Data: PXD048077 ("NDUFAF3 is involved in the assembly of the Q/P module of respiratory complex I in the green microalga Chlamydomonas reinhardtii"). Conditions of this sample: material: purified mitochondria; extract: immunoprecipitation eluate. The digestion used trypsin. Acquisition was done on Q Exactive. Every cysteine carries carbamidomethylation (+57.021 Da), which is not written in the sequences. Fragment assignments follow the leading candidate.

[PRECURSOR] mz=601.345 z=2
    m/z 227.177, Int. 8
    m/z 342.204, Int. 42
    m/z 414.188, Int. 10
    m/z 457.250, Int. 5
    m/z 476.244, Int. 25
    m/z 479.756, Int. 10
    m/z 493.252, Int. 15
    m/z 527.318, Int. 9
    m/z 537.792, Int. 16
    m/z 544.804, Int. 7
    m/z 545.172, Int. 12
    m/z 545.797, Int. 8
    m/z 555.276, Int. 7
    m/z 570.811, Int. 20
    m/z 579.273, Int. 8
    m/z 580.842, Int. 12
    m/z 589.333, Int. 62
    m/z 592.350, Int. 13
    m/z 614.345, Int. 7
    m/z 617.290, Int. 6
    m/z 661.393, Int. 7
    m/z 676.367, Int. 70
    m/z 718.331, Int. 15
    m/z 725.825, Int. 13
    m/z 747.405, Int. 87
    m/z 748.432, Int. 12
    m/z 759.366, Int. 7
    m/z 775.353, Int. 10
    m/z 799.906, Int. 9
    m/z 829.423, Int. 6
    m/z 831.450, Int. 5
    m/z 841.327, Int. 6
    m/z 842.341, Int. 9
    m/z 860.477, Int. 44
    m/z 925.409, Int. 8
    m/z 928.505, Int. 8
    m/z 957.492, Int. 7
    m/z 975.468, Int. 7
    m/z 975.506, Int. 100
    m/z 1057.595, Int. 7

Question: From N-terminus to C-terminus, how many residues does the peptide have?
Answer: 11 residues in total.

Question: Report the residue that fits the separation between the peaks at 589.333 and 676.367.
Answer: Difference 87.034, in line with serine (S) (residue mass 87.032).

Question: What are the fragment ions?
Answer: 975.506 y9, 747.405 y7, 676.367 y6, 589.333 y5, 342.204 b3, 476.244 y4, 928.505 b9, 227.177 b2, 544.804 y10(2+)

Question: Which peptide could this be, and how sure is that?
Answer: LLDLASLDSVR
Estimated confidence: 0.99